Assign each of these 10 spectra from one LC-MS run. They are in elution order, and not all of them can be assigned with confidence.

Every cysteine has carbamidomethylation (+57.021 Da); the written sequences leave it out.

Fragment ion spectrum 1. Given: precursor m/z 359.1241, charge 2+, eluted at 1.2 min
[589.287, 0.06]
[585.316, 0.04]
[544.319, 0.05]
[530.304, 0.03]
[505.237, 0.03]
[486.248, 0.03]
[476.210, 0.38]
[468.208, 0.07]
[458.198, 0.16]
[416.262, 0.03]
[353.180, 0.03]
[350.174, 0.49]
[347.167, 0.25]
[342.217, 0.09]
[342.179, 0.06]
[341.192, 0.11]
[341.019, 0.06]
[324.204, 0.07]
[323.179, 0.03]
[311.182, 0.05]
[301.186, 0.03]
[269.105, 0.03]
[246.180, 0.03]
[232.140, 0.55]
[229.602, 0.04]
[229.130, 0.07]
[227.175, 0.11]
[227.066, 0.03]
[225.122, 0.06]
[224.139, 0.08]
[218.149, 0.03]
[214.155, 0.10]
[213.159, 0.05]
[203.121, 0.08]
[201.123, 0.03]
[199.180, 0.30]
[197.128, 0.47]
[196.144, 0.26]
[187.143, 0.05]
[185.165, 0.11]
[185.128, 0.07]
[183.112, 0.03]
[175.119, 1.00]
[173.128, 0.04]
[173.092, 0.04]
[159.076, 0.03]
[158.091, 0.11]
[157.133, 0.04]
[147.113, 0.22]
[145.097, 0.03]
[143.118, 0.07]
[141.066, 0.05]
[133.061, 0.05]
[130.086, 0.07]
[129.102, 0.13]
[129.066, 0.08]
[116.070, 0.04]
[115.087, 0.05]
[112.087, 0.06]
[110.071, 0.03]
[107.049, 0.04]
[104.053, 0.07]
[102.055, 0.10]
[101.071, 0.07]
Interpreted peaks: no assignments
Ranked matches: no confident match

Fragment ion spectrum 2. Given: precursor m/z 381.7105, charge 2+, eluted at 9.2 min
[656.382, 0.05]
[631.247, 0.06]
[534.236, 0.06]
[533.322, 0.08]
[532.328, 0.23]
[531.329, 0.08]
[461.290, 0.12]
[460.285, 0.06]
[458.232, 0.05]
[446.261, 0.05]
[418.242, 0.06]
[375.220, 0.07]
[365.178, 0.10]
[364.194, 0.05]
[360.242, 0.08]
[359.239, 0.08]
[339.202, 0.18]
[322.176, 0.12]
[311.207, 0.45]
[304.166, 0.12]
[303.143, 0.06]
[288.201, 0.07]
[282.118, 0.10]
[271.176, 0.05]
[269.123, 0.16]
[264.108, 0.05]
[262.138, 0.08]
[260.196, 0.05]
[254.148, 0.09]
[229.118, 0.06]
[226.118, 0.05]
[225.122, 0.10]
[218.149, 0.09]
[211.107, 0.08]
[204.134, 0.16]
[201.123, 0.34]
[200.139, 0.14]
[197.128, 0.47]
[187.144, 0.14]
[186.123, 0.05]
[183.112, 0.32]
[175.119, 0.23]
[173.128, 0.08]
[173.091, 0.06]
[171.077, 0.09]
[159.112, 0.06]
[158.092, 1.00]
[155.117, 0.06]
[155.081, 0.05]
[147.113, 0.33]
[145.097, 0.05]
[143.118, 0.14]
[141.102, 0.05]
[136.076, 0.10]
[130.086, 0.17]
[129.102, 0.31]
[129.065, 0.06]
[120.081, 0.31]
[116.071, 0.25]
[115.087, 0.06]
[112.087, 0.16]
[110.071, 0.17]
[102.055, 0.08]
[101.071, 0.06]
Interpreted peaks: no assignments
Ranked matches: no peptide assigned

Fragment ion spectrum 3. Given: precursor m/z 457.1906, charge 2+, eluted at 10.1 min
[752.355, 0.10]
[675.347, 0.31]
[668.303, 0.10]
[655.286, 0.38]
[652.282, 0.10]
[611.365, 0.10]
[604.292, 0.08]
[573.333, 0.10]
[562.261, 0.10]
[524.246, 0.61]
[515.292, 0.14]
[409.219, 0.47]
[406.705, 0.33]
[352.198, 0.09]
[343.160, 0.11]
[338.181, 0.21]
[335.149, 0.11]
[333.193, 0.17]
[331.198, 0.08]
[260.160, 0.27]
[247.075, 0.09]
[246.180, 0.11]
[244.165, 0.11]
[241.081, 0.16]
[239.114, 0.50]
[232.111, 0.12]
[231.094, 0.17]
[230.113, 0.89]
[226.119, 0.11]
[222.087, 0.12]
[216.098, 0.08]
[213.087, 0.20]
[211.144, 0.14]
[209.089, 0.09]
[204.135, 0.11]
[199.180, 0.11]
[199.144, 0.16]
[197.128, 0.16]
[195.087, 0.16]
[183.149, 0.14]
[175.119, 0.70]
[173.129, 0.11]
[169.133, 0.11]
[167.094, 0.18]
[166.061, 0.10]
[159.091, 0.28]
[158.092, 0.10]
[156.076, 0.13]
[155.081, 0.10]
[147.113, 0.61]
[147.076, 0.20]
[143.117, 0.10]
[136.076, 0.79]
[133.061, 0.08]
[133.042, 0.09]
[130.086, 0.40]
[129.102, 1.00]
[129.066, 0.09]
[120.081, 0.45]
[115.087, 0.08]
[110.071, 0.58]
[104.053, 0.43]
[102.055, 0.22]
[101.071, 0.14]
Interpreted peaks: 102.055: a1, 104.053: imm. M, 136.076: imm. Y, 158.092: y1-NH3, 175.119: y1, 231.094: a2, 241.081: b2-H2O, 338.181: y2, 409.219: y3, 524.246: y4, 655.286: y5
Ranked matches: {"EEMDAYR": "90%"}
Share of listed intensity explained: 29%

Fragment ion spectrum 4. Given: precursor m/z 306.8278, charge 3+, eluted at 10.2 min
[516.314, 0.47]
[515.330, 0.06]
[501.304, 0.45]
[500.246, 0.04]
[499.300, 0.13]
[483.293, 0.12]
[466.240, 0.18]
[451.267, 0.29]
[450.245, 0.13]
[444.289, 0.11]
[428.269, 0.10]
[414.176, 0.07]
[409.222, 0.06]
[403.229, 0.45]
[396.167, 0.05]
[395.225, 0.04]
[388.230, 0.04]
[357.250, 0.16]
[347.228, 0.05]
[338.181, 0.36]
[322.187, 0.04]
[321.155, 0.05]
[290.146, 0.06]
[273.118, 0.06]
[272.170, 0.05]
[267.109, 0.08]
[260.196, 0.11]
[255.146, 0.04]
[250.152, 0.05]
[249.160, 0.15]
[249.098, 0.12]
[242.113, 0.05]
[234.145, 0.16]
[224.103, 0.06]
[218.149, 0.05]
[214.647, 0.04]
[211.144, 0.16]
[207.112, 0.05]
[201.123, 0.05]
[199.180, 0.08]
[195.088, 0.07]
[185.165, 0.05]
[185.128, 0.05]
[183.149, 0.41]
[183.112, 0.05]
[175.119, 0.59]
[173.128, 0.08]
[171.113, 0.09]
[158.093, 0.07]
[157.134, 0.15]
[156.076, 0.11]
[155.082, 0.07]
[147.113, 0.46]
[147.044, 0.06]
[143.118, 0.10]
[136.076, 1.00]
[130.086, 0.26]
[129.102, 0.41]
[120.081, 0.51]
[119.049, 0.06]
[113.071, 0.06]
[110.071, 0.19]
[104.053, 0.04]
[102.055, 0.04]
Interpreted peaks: 102.055: a1, 110.071: imm. H, 120.081: imm. F, 129.102: y1-H2O, 130.086: y1-NH3, 147.113: y1, 234.145: y2, 249.098: b2-H2O, 267.109: b2, 347.228: y3, 396.167: b3-H2O, 414.176: b3
Ranked matches: {"EHFASLSK": "55%"}

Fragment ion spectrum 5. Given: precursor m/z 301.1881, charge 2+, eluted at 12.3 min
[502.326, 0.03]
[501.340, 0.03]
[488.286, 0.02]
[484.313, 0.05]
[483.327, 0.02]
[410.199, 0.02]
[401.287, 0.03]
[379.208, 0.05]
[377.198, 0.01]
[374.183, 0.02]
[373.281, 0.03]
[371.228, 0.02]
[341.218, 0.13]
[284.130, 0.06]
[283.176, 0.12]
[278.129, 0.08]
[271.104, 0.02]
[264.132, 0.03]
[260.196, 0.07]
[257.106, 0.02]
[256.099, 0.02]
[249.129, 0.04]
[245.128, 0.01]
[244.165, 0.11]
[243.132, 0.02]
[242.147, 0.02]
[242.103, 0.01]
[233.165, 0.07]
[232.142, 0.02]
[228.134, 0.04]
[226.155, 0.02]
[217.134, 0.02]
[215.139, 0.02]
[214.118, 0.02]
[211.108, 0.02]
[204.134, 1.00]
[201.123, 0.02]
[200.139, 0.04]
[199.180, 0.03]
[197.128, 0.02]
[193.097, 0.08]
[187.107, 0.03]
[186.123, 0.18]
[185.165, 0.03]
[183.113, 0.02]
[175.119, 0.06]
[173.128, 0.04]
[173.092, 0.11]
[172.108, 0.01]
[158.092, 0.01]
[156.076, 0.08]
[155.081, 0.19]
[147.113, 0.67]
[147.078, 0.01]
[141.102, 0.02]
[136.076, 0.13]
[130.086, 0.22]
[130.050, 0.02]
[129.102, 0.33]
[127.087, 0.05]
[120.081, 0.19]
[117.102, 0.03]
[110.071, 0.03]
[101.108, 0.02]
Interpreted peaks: no assignments
Ranked matches: unassigned

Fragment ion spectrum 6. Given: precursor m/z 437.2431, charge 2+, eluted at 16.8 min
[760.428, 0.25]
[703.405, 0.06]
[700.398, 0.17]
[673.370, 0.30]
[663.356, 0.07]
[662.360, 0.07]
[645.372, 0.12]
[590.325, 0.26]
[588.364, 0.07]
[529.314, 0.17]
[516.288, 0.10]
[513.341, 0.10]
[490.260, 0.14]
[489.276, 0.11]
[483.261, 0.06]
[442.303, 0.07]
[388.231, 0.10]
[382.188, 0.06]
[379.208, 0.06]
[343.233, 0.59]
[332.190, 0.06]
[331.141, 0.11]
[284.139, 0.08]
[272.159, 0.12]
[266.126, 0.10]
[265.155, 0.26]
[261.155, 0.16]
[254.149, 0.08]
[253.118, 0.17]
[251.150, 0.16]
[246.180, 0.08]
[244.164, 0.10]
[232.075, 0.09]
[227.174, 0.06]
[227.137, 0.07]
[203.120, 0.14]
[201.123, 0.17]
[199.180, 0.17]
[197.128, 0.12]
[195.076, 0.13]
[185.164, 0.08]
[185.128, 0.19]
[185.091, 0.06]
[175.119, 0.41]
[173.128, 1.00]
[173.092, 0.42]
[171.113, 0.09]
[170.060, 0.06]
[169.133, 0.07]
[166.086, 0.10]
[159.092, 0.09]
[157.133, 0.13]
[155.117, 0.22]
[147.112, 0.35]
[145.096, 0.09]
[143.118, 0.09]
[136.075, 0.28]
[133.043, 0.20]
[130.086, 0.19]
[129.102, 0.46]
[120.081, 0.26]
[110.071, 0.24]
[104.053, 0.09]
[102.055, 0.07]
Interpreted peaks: 129.102: y1-H2O, 130.086: y1-NH3, 133.043: imm. C(cam), 147.112: y1, 173.128: a2, 201.123: b2, 246.180: y2, 331.141: internal CAV, 343.233: y3, 442.303: y4, 513.341: y5, 673.370: y6
Ranked matches: {"SLCAVPVK": "90%"}
Share of listed intensity explained: 34%

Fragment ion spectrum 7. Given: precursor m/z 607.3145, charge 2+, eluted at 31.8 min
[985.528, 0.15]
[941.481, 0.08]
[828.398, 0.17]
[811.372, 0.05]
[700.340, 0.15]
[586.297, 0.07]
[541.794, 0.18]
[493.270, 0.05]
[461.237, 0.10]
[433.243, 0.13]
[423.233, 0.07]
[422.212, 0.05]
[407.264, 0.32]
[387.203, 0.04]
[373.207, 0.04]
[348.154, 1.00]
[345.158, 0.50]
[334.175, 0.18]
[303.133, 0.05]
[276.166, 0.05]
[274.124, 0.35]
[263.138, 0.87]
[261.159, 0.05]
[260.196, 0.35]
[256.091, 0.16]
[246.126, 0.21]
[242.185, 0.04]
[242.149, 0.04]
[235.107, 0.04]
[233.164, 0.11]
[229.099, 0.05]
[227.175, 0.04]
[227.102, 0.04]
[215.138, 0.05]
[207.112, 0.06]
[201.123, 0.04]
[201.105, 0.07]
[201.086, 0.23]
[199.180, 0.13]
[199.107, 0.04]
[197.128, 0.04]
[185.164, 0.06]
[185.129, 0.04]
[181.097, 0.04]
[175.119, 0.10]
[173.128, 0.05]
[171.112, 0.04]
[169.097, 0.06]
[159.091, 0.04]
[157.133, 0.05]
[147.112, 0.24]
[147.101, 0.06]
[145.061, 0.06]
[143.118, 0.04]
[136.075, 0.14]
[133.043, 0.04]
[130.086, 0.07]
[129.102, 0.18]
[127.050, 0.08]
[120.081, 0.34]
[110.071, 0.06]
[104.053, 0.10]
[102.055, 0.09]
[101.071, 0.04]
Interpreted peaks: no assignments
Ranked matches: none found

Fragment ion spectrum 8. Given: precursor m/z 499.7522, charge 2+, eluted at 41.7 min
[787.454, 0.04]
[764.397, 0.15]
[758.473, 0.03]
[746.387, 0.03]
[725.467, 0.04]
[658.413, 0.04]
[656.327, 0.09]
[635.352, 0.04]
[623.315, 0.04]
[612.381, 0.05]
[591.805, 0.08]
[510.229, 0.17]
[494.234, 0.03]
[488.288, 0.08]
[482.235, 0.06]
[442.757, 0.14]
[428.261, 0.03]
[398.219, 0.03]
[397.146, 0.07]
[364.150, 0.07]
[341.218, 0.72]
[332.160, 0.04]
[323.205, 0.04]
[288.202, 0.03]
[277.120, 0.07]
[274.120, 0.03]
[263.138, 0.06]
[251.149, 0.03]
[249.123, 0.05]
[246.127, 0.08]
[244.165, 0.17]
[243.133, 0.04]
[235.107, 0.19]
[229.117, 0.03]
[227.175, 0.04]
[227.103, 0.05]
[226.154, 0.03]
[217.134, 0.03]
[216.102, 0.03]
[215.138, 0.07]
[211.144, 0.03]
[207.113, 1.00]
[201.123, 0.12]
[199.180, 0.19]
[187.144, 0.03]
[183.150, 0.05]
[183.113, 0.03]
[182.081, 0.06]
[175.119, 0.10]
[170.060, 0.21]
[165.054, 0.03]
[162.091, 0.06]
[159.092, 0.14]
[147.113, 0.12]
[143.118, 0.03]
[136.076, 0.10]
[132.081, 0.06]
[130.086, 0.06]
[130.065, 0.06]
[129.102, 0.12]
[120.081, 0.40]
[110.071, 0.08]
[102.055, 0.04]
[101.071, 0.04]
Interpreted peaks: no assignments
Ranked matches: unknown

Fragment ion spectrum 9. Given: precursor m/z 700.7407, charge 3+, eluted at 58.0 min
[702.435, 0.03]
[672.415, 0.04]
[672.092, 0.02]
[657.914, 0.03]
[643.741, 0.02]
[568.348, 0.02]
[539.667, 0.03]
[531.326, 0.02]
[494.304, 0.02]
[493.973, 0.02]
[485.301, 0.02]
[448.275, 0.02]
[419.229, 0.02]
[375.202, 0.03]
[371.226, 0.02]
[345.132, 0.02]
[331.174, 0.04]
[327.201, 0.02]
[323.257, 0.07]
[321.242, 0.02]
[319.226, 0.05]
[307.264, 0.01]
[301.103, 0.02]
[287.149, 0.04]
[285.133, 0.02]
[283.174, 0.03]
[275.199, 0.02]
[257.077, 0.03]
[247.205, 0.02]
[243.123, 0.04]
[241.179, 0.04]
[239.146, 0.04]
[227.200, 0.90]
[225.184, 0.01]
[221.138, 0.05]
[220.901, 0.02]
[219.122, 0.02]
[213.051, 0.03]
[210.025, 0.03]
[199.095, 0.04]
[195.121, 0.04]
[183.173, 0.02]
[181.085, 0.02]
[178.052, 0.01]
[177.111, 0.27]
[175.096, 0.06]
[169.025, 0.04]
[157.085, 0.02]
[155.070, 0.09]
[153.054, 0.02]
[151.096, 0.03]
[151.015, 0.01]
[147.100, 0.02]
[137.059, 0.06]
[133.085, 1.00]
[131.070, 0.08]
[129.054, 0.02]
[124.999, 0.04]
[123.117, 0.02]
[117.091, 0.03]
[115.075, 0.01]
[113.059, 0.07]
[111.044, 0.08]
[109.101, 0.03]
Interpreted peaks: no assignments
Ranked matches: not identified

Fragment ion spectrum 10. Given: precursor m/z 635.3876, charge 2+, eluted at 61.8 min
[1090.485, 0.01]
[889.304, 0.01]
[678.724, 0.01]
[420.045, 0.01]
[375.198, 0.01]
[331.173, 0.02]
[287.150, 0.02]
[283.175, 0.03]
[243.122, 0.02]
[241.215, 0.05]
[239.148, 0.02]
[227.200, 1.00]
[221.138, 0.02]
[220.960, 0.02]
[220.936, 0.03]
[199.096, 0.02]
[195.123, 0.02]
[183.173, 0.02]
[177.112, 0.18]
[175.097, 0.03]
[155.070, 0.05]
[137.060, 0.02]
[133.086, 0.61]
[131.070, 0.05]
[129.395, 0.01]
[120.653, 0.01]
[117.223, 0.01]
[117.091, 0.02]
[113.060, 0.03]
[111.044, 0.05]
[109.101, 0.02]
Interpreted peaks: no assignments
Ranked matches: no reliable match

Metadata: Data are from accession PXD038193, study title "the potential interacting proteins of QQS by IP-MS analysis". Derived from Arabidopsis thaliana. Sample conditions: material: anthers; time: flower stage 12-15; genotype: wild type; extract: anti-FLAG immunoprecipitation. The digest was prepared with trypsin. Fragmentation by HCD; spectra measured on LTQ.